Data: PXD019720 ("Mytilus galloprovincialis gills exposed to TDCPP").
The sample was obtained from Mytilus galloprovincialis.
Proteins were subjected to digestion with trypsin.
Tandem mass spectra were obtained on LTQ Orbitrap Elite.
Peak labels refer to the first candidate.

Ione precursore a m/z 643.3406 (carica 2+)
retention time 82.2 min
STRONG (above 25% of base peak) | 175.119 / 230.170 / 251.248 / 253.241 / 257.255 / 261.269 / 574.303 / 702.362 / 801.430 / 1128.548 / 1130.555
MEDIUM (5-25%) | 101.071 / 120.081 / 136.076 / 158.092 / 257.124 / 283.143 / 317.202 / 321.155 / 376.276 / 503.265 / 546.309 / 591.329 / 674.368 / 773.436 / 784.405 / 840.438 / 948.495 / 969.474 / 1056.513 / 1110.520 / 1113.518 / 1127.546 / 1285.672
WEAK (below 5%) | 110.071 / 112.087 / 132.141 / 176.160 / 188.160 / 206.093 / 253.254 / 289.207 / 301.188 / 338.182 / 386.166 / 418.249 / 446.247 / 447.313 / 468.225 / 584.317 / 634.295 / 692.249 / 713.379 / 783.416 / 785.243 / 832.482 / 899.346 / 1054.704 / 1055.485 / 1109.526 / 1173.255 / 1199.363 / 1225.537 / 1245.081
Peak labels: y1 +R (175.12); y2 +Y (338.18); y4 +VF (584.32); y6 +AQ (783.42); y7 +G (840.44); y8 +E (969.47); b1 +(+229.16)-S (317.20); b2 +E (446.25); b3 +G (503.27); b4 +A (574.30); b5 +Q (702.36); b6 +V (801.43); b7 +F (948.50); y1-NH3 (158.09); y2-NH3 (321.16); y3-NH3 (468.23); b6-NH3 (784.41); a1 (289.21); a2 (418.25); a4 (546.31); a5 (674.37); a6 (773.44); parent (1285.67); int(GAQ) (257.12); int(EGAQ) (386.17); immonium Q (101.07); immonium R-NH3 (112.09); immonium F (120.08); immonium Y (136.08); whole tag (230.17)
Proposed peptides:
- (+229.16)-SEGAQVFYR | 99%
Modified residues: a TMT 6/10/11-plex tag on the N-terminus
Monoisotopic mass: 1284.6665 Da
Bonds covered: 8 of 8
Observed mass: 1284.667 Da